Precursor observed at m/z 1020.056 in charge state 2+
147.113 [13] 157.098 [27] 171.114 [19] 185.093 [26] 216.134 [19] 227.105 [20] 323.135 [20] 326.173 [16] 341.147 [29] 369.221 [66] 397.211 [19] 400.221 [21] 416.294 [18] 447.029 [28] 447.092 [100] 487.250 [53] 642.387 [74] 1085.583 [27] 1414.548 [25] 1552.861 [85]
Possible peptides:
1. SPSSKPSLAVAVDSAPEVAVK 90%
Mods: none
Elemental formula: C89H151N23O31
Share of listed intensity explained: 66%
Bond coverage: 6 of 20
From protein: Pre-mRNA-processing factor 17 (CDC40, O60508)
Protein's organism: Homo sapiens
Ions assigned: 1552.861 (y16), 642.387 (y6), 487.250 (b5), 341.147 (b4-H2O), 157.098 (a2), 1085.583 (y11), 185.093 (b2), 400.221 (int. PSSK), 227.105 (int. PE), 171.114 (int. AV), 216.134 (int. SK), 397.211 (int. APEV), 416.294 (y4), 326.173 (int. PEV), 147.113 (y1)

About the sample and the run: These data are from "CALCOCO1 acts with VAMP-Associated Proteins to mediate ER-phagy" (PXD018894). Sample species: Homo sapiens. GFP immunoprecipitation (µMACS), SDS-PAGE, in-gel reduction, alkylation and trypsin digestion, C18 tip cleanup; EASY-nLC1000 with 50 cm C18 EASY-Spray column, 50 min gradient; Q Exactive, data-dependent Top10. Conditions of this sample: strain: Flp-In T-REx HEK293; material: cell lysate; genotype: stable expression of EGFP-CALCOCO1; treatment: bait: EGFP-CALCOCO1; extract: GFP immunoprecipitate. Cleavage enzyme: trypsin. The fragmentation method was HCD, and the measurements were made on Q Exactive.